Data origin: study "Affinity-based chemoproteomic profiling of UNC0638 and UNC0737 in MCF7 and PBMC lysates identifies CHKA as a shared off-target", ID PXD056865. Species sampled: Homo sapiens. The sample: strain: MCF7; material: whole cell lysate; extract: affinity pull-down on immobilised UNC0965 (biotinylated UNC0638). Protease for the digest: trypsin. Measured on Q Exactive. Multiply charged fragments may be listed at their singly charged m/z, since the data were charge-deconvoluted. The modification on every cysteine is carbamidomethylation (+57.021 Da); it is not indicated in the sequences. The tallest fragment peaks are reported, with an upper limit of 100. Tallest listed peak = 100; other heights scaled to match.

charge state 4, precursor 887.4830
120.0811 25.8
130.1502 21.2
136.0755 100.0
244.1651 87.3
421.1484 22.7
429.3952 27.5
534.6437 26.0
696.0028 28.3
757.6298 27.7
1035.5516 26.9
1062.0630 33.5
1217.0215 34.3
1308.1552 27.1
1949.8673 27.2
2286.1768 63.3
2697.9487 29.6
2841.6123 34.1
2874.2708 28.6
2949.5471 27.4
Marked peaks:
244.1651,y2 +PK
1035.5516,y9
1062.0630,b19²⁺
2286.1768,b20 +Y
120.0811,F immonium
136.0755,Y immonium
Top candidate: DVDKFGNEITQLARPLPVEYLIIDITTTFPK
Estimated confidence: 60%
Other contenders: none of these, 40%
Neutral mass: 3545.903 Da